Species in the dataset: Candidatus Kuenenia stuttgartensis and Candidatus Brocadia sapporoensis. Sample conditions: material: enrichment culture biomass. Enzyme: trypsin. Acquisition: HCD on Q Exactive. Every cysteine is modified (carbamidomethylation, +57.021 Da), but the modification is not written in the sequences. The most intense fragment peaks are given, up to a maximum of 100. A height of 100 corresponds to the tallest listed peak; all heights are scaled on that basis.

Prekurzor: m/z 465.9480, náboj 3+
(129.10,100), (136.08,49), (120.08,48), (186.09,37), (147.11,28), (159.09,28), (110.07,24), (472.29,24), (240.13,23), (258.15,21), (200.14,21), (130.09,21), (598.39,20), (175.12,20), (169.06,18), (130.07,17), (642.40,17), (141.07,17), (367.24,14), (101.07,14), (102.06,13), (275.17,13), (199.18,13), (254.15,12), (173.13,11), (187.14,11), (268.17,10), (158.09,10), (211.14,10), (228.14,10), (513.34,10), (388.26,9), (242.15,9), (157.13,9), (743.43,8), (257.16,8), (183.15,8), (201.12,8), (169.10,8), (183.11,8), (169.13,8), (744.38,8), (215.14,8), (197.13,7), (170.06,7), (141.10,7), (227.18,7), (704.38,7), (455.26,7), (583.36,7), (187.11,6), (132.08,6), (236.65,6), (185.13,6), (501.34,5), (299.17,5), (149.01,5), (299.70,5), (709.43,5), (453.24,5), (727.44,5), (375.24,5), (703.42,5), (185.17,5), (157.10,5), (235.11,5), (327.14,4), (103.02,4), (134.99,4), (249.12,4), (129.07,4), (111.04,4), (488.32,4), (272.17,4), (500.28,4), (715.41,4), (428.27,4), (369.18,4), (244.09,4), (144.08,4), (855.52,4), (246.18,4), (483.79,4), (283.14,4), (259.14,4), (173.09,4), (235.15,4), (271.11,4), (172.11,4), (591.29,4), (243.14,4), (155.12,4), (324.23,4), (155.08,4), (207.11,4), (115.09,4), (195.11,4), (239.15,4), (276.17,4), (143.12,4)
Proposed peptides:
1) ANLLEKEPLIQK, near certain
Theoretical neutral mass: 1394.8133 Da
Mass error: +6.3 ppm
Share of listed intensity explained: 34%
Cleavages seen: 9 of 11
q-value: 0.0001
Measured neutral mass: 1394.822 Da
Fragment ions: immonium Q at 101.07 | immonium E at 102.06 | y1-H2O at 129.10 | y1-NH3 at 130.09 | y1 at 147.11 | a2 at 158.09 | b2-NH3 at 169.06 | b2 at 186.09 | y2-H2O at 257.16 | y2-NH3 at 258.15 | y2 at 275.17 | b3 at 299.17 | y5++ at 299.70 | int(PLI) at 324.23 | y3 at 388.26 | y7++ at 428.27 | y8-H2O++ at 483.79 | int(LEKE) at 500.28 | y4 at 501.34 | y5 at 598.39 | y6-H2O at 709.43 | y6 at 727.44